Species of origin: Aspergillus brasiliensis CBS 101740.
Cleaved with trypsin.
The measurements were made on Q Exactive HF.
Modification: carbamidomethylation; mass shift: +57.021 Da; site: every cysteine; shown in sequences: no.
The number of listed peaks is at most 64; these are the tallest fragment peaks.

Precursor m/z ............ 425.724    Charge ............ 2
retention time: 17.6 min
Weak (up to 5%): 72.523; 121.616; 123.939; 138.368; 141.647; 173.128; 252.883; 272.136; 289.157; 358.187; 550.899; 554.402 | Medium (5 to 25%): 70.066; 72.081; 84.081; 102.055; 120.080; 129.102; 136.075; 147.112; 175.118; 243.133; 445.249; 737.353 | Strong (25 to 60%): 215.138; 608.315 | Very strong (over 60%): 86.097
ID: IEYGVNR (prob. 0.99)
Modified residues: none
Calculated mass: 849.4345 Da
Matched intensity: 79%
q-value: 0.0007
Protein: Glutathione S-transferase (ASPBRDRAFT_38559, A0A1L9UWS4)
Position in protein: 132-138
Organism: Aspergillus brasiliensis
Neutral mass: 849.433 Da
Interpreted peaks: 72.081 is Imm-V; 86.097 is Imm-L/I; 102.055 is Imm-E; 136.075 is Imm-Y; 175.118 is y1; 215.138 is a2; 243.133 is b2; 272.136 is y2-NH3; 289.157 is y2; 445.249 is y4; 608.315 is y5; 737.353 is y6